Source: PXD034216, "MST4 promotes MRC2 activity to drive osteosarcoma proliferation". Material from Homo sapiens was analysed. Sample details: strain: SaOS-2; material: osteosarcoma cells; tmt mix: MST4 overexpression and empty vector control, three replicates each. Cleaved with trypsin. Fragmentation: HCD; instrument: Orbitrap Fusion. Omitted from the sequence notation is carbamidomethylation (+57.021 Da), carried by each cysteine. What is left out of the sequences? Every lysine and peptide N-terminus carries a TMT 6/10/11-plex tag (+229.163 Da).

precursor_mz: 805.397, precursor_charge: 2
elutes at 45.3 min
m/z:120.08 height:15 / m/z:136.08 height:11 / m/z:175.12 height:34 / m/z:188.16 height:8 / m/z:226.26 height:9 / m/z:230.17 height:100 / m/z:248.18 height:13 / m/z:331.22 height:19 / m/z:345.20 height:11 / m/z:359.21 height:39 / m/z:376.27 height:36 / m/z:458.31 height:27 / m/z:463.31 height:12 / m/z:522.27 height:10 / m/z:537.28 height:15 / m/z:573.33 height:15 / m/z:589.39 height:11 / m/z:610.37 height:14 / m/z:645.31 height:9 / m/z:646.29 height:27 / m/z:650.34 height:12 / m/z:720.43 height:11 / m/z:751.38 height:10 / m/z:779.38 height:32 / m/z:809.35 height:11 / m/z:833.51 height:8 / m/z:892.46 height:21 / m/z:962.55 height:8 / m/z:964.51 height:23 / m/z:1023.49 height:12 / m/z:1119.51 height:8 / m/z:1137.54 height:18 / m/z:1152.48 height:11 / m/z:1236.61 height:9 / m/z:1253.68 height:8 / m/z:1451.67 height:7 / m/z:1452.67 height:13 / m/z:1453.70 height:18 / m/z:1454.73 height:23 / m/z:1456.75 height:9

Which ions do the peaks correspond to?
175.12 y1 +R
458.31 y4 +ALV
573.33 y5 +D
964.51 y8 +YLD
345.20 b1 +D
646.29 b4 +EGN(+0.98)
809.35 b5 +Y
1152.48 b8 +LDD
136.08 Imm-Y
230.17 cleaved tag

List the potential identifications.
DEGN(+0.98)YLDDALVR (confidence 0.98)

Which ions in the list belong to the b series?
b1, b4, b5 and b8.

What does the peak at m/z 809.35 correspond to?
The ion b5 accounts for m/z 809.35: the first 5 residues (DEGNY), charge 1+.

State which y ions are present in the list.
y1, y4, y5 and y8.

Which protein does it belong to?
Annexin A4 (ANXA4, P09525), residues 161 to 172.